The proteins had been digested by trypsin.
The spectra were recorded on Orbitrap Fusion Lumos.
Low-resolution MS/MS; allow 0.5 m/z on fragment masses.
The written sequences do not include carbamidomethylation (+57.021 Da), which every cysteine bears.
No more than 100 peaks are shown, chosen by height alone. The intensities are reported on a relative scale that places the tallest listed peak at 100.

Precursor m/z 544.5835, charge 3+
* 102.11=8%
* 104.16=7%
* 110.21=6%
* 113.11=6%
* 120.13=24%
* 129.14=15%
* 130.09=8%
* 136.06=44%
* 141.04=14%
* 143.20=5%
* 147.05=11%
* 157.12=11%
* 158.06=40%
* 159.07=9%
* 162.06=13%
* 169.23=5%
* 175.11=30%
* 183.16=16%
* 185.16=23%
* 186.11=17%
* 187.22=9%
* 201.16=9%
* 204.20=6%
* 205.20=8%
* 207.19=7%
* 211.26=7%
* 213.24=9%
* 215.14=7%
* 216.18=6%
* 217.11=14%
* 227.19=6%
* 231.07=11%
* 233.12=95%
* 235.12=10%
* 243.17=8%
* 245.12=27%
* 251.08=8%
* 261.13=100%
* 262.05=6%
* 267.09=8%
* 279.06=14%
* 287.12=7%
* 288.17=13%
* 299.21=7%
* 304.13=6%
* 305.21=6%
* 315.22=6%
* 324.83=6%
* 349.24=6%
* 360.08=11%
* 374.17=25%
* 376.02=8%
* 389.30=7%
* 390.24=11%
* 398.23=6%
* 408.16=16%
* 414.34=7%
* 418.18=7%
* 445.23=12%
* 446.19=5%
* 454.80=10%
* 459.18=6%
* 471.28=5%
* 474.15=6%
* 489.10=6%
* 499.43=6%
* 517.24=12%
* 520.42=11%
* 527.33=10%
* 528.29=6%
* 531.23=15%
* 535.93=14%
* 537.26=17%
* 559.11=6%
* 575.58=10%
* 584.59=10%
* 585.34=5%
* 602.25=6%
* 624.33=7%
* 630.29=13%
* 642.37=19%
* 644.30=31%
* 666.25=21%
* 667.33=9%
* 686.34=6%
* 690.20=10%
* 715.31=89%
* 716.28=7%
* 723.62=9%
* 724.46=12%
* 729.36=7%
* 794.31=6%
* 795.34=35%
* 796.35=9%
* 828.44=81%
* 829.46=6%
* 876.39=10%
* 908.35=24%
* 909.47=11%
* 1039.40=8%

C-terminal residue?
It is arginine (R).

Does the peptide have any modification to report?
Nope.

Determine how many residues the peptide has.
A total of 13 residues.

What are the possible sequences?
NAYDEMLEEFSKR
Estimated confidence: 99%

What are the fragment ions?
- y1+, 175.11
- y3+, 390.24
- y4+, 537.26
- y5+, 666.25
- y6+, 795.34
- y6++, 398.23
- y7+, 908.35
- y7++, 454.80
- y8+, 1039.40
- y8++, 520.42
- y9++, 584.59
- y10++, 642.37
- b3+, 349.24
- b12++, 729.36
- a2+, 158.06
- imm(F), 120.13
- imm(Y), 136.06
- y5+ isotope, 667.33
- y6+ isotope, 796.35
- y7+ isotope, 909.47